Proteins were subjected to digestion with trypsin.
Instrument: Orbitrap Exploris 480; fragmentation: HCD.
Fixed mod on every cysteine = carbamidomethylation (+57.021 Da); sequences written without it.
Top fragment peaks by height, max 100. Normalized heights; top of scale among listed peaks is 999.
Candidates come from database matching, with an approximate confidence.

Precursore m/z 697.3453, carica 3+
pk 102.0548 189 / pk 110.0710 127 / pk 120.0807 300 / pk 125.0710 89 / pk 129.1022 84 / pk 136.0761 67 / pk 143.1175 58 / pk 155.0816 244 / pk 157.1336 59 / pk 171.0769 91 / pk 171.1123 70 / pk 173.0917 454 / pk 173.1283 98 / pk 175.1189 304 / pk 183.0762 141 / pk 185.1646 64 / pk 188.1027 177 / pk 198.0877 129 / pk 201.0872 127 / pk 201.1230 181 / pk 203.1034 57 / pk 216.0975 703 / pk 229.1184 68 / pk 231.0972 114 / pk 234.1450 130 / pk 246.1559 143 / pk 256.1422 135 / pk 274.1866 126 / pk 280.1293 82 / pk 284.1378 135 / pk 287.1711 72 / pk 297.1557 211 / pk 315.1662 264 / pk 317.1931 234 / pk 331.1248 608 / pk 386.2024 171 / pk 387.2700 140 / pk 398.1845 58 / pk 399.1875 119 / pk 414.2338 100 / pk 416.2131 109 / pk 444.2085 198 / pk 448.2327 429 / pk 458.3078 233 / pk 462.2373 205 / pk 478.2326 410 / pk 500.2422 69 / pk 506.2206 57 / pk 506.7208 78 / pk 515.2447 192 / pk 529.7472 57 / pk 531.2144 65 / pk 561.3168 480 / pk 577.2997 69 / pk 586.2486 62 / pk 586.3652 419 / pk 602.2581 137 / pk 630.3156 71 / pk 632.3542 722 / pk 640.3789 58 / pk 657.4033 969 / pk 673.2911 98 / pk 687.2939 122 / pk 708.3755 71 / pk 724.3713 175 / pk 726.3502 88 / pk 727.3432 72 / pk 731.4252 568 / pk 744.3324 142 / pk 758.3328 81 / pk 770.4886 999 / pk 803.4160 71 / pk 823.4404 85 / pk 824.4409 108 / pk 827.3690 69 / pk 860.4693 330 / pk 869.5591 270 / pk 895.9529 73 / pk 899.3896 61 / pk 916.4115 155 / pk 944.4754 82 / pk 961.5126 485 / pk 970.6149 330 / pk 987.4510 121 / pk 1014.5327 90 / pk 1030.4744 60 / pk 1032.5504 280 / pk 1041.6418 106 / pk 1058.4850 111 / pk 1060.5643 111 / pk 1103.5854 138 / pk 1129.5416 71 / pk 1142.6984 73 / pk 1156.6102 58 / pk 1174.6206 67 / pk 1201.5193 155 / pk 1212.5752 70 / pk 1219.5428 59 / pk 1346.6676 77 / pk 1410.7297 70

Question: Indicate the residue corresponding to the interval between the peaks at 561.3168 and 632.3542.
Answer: The peaks are 71.0374 apart, matching alanine (A) with residue mass 71.0371.

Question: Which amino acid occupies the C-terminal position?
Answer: Arginine, symbol R.

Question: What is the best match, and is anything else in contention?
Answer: NTVAGGPFGDAAATEVALMAAR
Certainty: very high, 99%

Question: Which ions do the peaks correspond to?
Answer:
632.3542 y6
216.0975 b2
731.4252 y7
961.5126 y9
561.3168 y5
173.0917 AT internal
448.2327 y4
860.4693 y8
175.1189 y1
120.0807 immonium F
1032.5504 y10
315.1662 b3
155.0816 GP internal
317.1931 y3
297.1557 b3-H2O
102.0548 immonium E
201.1230 TV internal
188.1027 a2
386.2024 b4
916.4115 b10
246.1559 y2
1103.5854 y11
198.0877 b2-H2O
987.4510 b11
231.0972 TE internal
1058.4850 b12
173.1283 TV-CO internal
1014.5327 y10-H2O
726.3502 b8-H2O
1346.6676 y14
727.3432 b8-NH3
287.1711 a3
171.1123 VA internal
500.2422 b6
229.1184 EV internal
1174.6206 y12
899.3896 b10-NH3
1156.6102 y12-H2O
143.1175 VA-CO internal
203.1034 TE-CO internal
Likely also present: TNDIAGDGTTTATVLAQAIVR [z=3] - y2 274.1866, b3 331.1248, y3 387.2700, b4 444.2085, y4 458.3078, b5 515.2447, y5 586.3652, y6 657.4033, b7 687.2939, y7 770.4886, y8 869.5591, y10 1041.6418, b13 1219.5428